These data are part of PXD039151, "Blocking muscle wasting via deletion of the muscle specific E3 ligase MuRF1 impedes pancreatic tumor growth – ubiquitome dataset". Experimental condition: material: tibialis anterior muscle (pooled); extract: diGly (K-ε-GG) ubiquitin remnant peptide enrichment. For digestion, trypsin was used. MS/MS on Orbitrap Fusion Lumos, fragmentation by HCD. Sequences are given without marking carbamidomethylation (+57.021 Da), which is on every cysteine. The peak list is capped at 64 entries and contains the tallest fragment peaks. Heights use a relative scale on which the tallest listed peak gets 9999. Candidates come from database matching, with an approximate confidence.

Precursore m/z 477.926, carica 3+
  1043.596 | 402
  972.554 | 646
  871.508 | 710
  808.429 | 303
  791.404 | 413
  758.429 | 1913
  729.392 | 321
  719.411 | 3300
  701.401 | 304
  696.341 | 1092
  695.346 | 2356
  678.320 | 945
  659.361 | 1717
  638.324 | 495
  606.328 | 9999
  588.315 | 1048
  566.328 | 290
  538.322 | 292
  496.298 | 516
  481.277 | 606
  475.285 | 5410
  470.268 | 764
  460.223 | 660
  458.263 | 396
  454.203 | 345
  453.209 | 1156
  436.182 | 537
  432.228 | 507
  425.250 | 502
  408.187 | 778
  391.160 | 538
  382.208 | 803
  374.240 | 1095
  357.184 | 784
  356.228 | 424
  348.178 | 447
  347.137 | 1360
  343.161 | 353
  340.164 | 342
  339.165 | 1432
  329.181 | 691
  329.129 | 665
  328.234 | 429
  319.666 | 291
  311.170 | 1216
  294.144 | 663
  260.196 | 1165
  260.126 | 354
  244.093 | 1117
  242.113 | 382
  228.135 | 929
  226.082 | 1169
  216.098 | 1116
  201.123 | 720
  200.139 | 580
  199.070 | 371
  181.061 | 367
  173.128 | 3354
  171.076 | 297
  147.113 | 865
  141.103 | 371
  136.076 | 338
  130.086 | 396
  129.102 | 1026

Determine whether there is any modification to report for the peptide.
Yes. To report: a diglycine remnant of ubiquitin on K5.

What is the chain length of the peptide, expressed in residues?
The peptide is 11 residues long.

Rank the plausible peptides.
ENLNK[GG]LMTNLK
Assignment confidence: 0.99

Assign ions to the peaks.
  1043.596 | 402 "none"
  972.554 | 646 "none"
  871.508 | 710 "none"
  808.429 | 303 "b6-H2O"
  791.404 | 413 "none"
  758.429 | 1913 "none"
  729.392 | 321 "none"
  719.411 | 3300 "y6"
  701.401 | 304 "y6-H2O"
  696.341 | 1092 "none"
  695.346 | 2356 "b5-H2O"
  678.320 | 945 "none"
  659.361 | 1717 "none"
  638.324 | 495 "none"
  606.328 | 9999 "y5"
  588.315 | 1048 "y5-H2O"
  566.328 | 290 "none"
  538.322 | 292 "none"
  496.298 | 516 "none"
  481.277 | 606 "y7 2+"
  475.285 | 5410 "y4"
  470.268 | 764 "none"
  460.223 | 660 "internal LMTN"
  458.263 | 396 "y4-NH3"
  454.203 | 345 "none"
  453.209 | 1156 "b4-H2O"
  436.182 | 537 "none"
  432.228 | 507 "none"
  425.250 | 502 "none"
  408.187 | 778 "none"
  391.160 | 538 "none"
  382.208 | 803 "none"
  374.240 | 1095 "y3"
  357.184 | 784 "none"
  356.228 | 424 "y3-H2O"
  348.178 | 447 "b5-H2O 2+"
  347.137 | 1360 "internal MTN"
  343.161 | 353 "none"
  340.164 | 342 "none"
  339.165 | 1432 "b3-H2O"
  329.181 | 691 "a3"
  329.129 | 665 "internal MTN-H2O"
  328.234 | 429 "none"
  319.666 | 291 "none"
  311.170 | 1216 "none"
  294.144 | 663 "none"
  260.196 | 1165 "y2"
  260.126 | 354 "none"
  244.093 | 1117 "b2"
  242.113 | 382 "none"
  228.135 | 929 "internal NL"
  226.082 | 1169 "b2-H2O"
  216.098 | 1116 "a2"
  201.123 | 720 "none"
  200.139 | 580 "internal NL-CO"
  199.070 | 371 "none"
  181.061 | 367 "none"
  173.128 | 3354 "none"
  171.076 | 297 "none"
  147.113 | 865 "y1"
  141.103 | 371 "none"
  136.076 | 338 "none"
  130.086 | 396 "y1-NH3"
  129.102 | 1026 "y1-H2O"

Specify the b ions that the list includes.
b2.

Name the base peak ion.
m/z 606.328 is labelled y5, which refers to the last 5 residues (MTNLK), charge 1+.